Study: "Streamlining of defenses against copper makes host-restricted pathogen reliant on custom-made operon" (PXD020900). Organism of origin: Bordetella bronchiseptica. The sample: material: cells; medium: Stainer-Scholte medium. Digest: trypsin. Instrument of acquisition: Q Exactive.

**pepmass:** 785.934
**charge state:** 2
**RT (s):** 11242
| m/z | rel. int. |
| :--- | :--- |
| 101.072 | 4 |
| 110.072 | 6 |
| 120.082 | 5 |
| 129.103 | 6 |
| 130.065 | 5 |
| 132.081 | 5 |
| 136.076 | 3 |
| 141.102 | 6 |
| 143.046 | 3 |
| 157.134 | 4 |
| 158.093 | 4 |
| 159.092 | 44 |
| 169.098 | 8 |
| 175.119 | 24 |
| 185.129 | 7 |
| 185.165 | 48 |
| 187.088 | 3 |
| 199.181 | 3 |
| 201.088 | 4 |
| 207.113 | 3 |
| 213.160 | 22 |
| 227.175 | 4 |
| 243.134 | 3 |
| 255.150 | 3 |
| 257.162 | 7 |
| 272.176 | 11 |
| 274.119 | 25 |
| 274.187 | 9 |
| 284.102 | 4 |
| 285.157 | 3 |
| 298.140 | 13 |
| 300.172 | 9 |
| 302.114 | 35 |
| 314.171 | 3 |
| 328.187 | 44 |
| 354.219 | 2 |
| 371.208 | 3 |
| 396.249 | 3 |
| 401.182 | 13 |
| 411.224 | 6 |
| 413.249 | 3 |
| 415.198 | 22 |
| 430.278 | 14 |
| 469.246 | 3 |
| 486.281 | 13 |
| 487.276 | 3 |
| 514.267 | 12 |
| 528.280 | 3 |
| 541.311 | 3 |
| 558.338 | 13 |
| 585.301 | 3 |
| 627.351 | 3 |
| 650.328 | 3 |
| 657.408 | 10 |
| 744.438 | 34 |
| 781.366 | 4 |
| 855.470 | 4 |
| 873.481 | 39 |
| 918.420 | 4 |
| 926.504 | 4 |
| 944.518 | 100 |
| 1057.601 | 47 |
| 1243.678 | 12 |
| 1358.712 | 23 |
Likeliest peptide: IVDWLAESVQGVVR [very strong]
Calculated monoisotopic mass: 1569.8515 Da
Matched intensity: 83%
Bonds covered: 11 of 13
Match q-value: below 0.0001
Protein match: Adenylosuccinate synthetase (purA, Q7WHP1)
Residues: 24-37
Fragment ions:
* 175.119 = y1
* 274.187 = y2
* 430.278 = y4
* 558.338 = y5
* 657.408 = y6
* 744.438 = y7
* 873.481 = y8
* 944.518 = y9
* 1057.601 = y10
* 1243.678 = y11
* 1358.712 = y12
* 213.160 = b2
* 328.187 = b3
* 514.267 = b4
* 627.351 = b5
* 158.093 = y1-NH3
* 257.162 = y2-NH3
* 413.249 = y4-NH3
* 541.311 = y5-NH3
* 855.470 = y8-H2O
* 926.504 = y9-H2O
* 185.165 = a2
* 157.134 = LA-CO internal
* 185.129 = LA internal
* 201.088 = AE internal
* 272.176 = WL-CO internal
* 274.119 = DW-CO internal
* 285.157 = VQG internal
* 300.172 = WL internal
* 302.114 = DW internal
* 314.171 = LAE internal
* 371.208 = WLA internal
* 401.182 = VDW internal
* 415.198 = DWL internal
* 101.072 = imm Q
* 159.092 = imm W